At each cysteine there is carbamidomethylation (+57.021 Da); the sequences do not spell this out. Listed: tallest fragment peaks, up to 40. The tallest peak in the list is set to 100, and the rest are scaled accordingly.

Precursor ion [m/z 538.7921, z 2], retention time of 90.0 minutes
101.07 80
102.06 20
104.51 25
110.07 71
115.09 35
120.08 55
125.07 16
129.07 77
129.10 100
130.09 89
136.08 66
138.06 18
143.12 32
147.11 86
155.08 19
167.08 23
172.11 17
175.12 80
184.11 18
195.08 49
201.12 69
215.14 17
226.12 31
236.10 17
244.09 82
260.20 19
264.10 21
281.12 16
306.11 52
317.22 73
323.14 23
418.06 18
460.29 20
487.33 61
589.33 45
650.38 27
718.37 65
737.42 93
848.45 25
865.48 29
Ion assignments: [(101.07, "imm. Q"), (129.10, "y1-H2O"), (130.09, "y1-NH3"), (136.08, "imm. Y"), (147.11, "y1"), (184.11, "a2"), (195.08, "b2-NH3"), (260.20, "y2"), (317.22, "y3"), (323.14, "b3-NH3"), (487.33, "y5"), (650.38, "y6"), (737.42, "y7"), (848.45, "y8-NH3"), (865.48, "y8")]
Peptide call: NPQSYGIGIK
Reliability: 99%
Mods: none
Elemental formula: C48H77N13O15
Backbone bonds with an ion: 7 of 9
Protein's organism: Bordetella bronchiseptica
Residues the ladder does not order: N1-P2, G6-I7
Likely also present: GADIEETALR [z=2] - b2 129.07, y1 175.12, b3 244.09, y4 460.29, y5 589.33, y6 718.37

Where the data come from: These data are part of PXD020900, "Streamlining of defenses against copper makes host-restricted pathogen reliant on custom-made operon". The sample derives from Bordetella bronchiseptica. Conditions of this sample: material: cells; medium: Stainer-Scholte medium. Proteins were proteolysed with trypsin. Measurements were performed with Q Exactive as the instrument.